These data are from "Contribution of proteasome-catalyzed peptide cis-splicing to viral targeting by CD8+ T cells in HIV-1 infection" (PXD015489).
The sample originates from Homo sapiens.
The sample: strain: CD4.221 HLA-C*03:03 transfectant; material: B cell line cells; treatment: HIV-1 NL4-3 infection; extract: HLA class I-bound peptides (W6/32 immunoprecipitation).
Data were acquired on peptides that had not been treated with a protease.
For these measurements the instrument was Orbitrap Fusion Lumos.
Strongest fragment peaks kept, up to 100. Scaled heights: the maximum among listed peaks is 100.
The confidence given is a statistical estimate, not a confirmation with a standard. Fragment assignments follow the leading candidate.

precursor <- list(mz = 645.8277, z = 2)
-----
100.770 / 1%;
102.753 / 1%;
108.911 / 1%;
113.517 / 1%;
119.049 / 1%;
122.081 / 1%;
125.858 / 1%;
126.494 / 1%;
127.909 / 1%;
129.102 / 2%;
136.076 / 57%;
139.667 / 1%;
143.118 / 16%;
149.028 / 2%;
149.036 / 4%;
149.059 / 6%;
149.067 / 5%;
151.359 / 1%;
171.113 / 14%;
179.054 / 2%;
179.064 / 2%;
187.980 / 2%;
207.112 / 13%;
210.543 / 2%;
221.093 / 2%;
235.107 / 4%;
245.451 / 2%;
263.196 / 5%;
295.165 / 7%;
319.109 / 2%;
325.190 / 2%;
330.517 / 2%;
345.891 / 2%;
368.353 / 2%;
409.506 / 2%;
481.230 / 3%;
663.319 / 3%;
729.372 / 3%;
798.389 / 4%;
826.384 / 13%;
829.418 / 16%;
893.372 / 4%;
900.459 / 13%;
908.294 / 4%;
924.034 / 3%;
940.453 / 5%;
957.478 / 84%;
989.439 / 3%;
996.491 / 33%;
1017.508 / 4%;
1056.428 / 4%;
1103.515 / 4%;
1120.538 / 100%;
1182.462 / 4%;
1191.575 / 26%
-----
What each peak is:
295.165 → y2 +YL
829.418 → y6
900.459 → y7 +A
957.478 → y8 +G
1120.538 → y9 +Y
1191.575 → y10 +A
171.113 → b2 +VA
996.491 → b9
940.453 → y8-NH3
1103.515 → y9-NH3
143.118 → a2
207.112 → AY-CO internal
221.093 → YG internal
235.107 → AY internal
136.076 → imm. Y
Interpretation: VAYGATRYNYL (confident)
Modified residues: none
Matched intensity: 78%
Cleavages seen: 6 of 10
Protein match: ATP synthase F(0) complex subunit e, mitochondrial (ATP5ME, P56385)
Observed mass: 1289.641 Da
Residues the ladder does not order: T6-N9, Y10-L11